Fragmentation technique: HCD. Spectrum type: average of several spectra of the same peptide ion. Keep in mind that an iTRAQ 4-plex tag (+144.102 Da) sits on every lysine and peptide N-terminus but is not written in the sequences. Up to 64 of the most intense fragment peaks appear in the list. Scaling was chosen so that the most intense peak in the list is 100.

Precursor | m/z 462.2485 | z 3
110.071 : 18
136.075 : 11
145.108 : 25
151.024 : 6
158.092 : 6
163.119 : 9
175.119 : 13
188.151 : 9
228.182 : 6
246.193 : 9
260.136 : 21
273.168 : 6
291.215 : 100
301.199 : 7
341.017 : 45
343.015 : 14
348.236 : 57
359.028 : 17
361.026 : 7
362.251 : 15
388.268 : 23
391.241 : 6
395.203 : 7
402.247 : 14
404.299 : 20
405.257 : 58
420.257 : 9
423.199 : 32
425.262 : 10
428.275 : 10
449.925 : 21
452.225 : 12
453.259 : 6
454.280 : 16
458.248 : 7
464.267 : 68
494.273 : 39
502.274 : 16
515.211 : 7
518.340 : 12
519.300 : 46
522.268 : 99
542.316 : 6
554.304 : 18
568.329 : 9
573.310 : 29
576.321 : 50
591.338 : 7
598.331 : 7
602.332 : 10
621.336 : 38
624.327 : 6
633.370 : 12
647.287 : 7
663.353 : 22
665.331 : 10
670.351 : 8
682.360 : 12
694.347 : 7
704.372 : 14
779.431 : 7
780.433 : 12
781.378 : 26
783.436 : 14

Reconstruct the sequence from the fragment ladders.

With m/z 462.2485 and charge 3+, the precursor has a neutral mass of 1383.724 Da.

With water plus a proton (19.018) as the starting point, the y ladder from the C-terminus reads:
y1 291.215: +272.197 = K(+144.10)
y2 348.236: +57.021 = G
y3 405.257: +57.021 = G
y? 519.300: +114.043 = maybe N, or G + G
y? 576.321: +57.021 = G
y? 663.353: +87.032 = S
Delta (MH+ - last y): 721.38 = an unassigned stretch

Start at 1.007 (a proton) and follow the b series from the N-terminus:
b1 260.136: +259.129 = D with the terminal +144.10
b2 423.199: +163.063 = Y
b3 522.268: +99.069 = V
b4 621.336: +99.068 = V

Given the precursor mass, the b ion at 621.336 and the y ion at 663.353 break bonds that are 101.05 apart: T

The steps fix DYVVTSG{114.043}GGK, where a mass stands for residues that they leave open.

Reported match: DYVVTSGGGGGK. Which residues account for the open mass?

The gap of 114.043 is GG, calculated 114.043.
Calculated mass 1383.724 Da; observed 1383.724 Da.

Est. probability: 0.99
Fragment matches:
m/z 291.215: y1
m/z 522.268: b3
m/z 405.257: y3
m/z 348.236: y2
m/z 576.321: y6
m/z 519.300: y5
m/z 494.273: a3
m/z 621.336: b4
m/z 423.199: b2
m/z 145.108: tag ion
m/z 663.353: y7
m/z 260.136: b1
m/z 554.304: y11-H2O^2
m/z 502.274: y5-NH3
m/z 704.372: b5-H2O
m/z 136.075: immonium Y
m/z 395.203: a2